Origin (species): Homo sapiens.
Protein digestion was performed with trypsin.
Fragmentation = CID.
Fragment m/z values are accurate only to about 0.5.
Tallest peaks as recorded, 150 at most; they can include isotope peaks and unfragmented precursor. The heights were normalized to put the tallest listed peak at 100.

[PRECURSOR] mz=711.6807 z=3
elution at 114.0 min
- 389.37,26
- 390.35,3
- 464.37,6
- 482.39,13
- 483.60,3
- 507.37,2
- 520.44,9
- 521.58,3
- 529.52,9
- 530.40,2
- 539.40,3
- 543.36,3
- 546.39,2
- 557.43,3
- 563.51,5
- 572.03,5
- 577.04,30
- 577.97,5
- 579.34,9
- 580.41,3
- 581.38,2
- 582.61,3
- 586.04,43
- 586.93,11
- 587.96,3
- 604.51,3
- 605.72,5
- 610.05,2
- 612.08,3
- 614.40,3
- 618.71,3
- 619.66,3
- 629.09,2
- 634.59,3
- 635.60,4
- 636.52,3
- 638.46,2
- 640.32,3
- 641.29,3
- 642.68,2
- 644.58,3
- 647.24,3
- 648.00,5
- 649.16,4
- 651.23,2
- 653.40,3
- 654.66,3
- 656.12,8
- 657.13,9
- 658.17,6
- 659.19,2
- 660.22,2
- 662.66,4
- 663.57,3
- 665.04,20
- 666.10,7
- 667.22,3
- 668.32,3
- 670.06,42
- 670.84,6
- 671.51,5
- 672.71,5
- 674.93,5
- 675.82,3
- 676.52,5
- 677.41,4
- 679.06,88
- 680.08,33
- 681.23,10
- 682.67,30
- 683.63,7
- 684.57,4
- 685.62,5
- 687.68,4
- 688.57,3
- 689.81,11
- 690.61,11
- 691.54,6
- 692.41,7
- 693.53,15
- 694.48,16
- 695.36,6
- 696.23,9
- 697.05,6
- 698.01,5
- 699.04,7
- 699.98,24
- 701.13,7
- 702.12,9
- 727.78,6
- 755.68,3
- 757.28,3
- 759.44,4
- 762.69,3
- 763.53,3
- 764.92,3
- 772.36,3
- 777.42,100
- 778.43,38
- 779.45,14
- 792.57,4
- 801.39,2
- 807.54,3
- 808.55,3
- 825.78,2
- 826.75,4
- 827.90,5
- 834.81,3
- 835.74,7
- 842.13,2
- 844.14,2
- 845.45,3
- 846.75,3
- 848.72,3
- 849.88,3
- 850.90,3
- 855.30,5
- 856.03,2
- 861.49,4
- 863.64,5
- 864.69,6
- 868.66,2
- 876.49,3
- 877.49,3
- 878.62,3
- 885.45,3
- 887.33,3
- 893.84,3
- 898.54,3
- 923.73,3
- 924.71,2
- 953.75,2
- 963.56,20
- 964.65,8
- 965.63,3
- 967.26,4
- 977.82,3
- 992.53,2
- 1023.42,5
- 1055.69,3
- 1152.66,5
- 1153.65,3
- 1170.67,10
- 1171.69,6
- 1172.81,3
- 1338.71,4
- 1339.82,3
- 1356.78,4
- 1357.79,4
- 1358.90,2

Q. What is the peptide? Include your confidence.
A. EASHRPFTMLWPTDAAFR, very high, 99%

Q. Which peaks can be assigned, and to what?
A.
| m/z | ion |
|---|---|
| 579.34 | y5 |
| 777.42 | y7 |
| 389.37 | y7(2+) |
| 963.56 | y8 |
| 482.39 | y8(2+) |
| 529.52 | b9(2+) |
| 1170.67 | b10 |
| 586.04 | b10(2+) |
| 1356.78 | b11 |
| 679.06 | b11(2+) |
| 520.44 | b9-H2O(2+) |
| 577.04 | b10-H2O(2+) |
| 670.06 | b11-H2O(2+) |
| 580.41 | y5+i |
| 778.43 | y7+i |
| 964.65 | y8+i |
| 1171.69 | b10+i |
| 1357.79 | b11+i |

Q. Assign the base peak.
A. m/z 777.42 corresponds to y7, i.e. the last 7 residues (PTDAAFR), charge 1+.

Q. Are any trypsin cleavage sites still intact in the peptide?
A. No missed cleavages.